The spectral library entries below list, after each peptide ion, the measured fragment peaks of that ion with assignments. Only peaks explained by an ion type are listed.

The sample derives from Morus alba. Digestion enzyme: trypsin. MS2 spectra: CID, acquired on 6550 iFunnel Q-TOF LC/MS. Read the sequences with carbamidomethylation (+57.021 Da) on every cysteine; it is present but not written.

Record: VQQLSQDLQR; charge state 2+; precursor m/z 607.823
72.080 [0.33] <V immonium>
175.117 [0.32] <y1>
200.137 [0.09] <a2>
211.111 [0.09] <b2-NH3>
228.133 [1.00] <b2>
356.185 [0.23] <b3>
416.255 [0.09] <y3>
469.285 [0.06] <b4>
485.256 [0.15] <y8-H2O++>
549.790 [0.10] <y9-NH3++>
558.289 [0.17] <y9++>
598.824 [0.18] <precursor-H2O++>
746.366 [0.07] <y6>
859.461 [0.16] <y7>
970.484 [0.10] <y8-NH3>
987.521 [0.29] <y8>
Conf.: probable